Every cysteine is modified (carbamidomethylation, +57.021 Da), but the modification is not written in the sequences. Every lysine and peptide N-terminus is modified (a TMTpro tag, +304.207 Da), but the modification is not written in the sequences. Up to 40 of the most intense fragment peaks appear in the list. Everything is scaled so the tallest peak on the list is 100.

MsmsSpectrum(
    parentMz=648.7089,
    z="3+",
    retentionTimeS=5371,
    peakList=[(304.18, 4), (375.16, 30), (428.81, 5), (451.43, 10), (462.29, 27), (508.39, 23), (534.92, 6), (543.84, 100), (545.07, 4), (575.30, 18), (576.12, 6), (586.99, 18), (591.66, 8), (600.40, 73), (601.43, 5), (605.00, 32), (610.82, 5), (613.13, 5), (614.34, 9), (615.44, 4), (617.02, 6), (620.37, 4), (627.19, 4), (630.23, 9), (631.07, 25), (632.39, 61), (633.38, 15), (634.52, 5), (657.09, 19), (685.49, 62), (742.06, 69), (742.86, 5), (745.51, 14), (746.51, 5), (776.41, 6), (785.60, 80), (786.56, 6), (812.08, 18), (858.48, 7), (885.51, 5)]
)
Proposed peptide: SGLGPADLALLGLSAER [fairly confident]
Modified residues: only the fixed ones; Formula: C79[13C]7H147N21[15N]2O27; Calculated monoisotopic mass: 1943.1012 Da; Precursor mass error: +1.9 ppm; Matched intensity: 80%; Bond coverage: 8 of 16; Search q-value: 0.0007; Protein match: Isoform 2 of Elongation factor 1-delta (EEF1D, P29692-2); Neutral mass: 1943.105 Da; Order not fixed by the main ion series: S1-L8, E16-R17
Peak annotations: 543.84 = b9^2, 785.60 = b14^2, 600.40 = b10^2, 742.06 = b13^2, 685.49 = b12^2, 632.39 = y6, 375.16 = y3, 462.29 = y4, 508.39 = b8^2, 657.09 = b11^2, 575.30 = y5, 812.08 = b15-H2O^2, 633.38 = y6 isotope, 745.51 = y7, 614.34 = y6-H2O, 858.48 = y8, 534.92 = b9-H2O^2, 576.12 = y5 isotope, 746.51 = y7 isotope, 304.18 = y2, 615.44 = y6-H2O isotope

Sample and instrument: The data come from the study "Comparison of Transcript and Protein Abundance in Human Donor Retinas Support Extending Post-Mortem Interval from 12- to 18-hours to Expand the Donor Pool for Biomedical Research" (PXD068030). Taxonomy: Homo sapiens. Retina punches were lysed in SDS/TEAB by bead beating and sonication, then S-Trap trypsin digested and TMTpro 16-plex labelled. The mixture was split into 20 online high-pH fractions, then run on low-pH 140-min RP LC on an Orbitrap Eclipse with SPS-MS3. Sample details: material: retina (macular punch inferior to fovea); mixed in multiplex: post-mortem interval 12 h and 18 h, 7 donors; fraction: high pH fraction 28% acetonitrile. Digest: trypsin. Peptides were fragmented with CID and the spectra were recorded on Orbitrap Eclipse. Fragment masses are of low resolution, good to about 0.5 m/z.